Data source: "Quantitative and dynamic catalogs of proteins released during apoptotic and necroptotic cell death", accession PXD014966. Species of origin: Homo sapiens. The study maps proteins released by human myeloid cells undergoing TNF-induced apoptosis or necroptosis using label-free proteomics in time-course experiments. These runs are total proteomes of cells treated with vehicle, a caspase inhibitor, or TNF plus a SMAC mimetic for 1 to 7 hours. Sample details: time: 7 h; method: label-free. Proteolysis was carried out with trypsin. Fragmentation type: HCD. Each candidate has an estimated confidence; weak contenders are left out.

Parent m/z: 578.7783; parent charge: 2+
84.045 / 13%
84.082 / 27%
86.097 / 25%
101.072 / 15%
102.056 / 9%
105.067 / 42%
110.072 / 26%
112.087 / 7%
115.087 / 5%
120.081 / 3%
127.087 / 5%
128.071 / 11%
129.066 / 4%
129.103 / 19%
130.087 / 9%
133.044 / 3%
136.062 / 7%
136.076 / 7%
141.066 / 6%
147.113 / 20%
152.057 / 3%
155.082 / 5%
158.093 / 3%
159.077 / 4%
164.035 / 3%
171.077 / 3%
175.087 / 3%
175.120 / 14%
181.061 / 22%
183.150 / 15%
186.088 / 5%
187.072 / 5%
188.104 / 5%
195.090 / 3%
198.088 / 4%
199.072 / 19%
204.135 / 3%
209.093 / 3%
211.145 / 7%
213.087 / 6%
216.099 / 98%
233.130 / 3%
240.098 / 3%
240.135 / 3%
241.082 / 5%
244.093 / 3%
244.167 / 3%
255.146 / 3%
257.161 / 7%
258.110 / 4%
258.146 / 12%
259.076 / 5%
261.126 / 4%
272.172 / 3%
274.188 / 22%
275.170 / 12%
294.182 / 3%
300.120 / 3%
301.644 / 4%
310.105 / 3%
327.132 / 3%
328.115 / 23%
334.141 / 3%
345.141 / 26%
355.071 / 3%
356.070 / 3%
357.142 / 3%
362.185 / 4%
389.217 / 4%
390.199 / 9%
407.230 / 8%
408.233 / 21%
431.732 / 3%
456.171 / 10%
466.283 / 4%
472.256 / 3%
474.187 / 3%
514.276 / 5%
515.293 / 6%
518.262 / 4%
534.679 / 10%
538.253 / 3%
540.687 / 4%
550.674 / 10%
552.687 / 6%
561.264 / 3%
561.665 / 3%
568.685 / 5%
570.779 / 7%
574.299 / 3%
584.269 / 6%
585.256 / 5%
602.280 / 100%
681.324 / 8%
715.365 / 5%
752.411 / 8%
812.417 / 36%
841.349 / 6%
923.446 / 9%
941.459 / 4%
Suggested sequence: SQEPIPDDQK
Reliability: 0.99
Mods: none
Theoretical neutral mass: 1155.5408 Da
Cleavages seen: 7 of 9
Protein: Protein LYRIC (MTDH, Q86UE4)
Residues: 415-424
Protein's organism: Homo sapiens
Order not fixed by the main ion series: S1-Q2, P6-D7
Peak assignments: 84.05 (imm. E-18), 84.08 (imm. K-17), 86.10 (imm. L/I), 101.07 (imm. Q), 102.06 (imm. E), 129.10 (y(1)-18), 130.09 (y(1)-17), 147.11 (y(1)), 183.15 (int PI-28), 188.10 (a(2)), 198.09 (b(2)-18), 199.07 (b(2)-17), 211.15 (int PI), 213.09 (int PD), 216.10 (b(2)), 240.10 (int QE-18), 244.09 (int DQ), 257.16 (y(2)-18), 258.11 (int QE), 258.15 (y(2)-17), 275.17 (y(2)), 301.64 (y(5)^2), 327.13 (b(3)-18), 328.12 (b(3)-17), 345.14 (b(3)), 390.20 (y(3)), 456.17 (int PDDQ), 538.25 (b(5)-17), 584.27 (y(5)-18), 585.26 (y(5)-17), 602.28 (y(5)), 715.37 (y(6)), 812.42 (y(7)), 923.45 (y(8)-18), 941.46 (y(8))